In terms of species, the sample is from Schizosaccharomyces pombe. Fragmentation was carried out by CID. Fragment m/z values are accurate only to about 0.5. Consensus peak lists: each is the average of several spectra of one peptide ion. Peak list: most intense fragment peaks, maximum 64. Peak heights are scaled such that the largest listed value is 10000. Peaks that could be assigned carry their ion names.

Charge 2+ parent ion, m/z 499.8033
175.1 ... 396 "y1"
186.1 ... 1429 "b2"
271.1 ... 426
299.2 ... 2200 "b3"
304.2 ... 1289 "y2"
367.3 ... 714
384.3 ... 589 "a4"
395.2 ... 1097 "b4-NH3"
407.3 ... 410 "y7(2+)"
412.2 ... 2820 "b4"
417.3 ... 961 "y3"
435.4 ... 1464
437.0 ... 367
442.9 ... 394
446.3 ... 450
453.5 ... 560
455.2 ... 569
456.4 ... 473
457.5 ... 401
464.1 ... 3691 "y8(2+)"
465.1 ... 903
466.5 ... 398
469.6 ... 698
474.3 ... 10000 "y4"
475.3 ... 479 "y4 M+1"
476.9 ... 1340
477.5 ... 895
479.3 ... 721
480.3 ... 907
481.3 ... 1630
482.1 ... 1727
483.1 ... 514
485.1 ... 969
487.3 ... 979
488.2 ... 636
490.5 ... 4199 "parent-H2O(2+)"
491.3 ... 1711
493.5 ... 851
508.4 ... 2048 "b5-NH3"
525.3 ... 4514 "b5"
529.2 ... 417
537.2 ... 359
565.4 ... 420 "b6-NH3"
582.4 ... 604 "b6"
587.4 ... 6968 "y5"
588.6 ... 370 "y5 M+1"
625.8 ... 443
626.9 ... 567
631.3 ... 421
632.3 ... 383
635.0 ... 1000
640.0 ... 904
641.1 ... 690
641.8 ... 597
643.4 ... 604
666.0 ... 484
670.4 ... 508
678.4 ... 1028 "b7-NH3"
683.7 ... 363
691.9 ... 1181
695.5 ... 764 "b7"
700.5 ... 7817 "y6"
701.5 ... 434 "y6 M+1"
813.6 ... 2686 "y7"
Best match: ANIILGIER
How sure: 99%
Also possible: none in contention
Modifications: none
Elemental formula: C44H79N13O13
Theoretical neutral mass: 997.5920 Da
Residues whose order the peaks leave open: none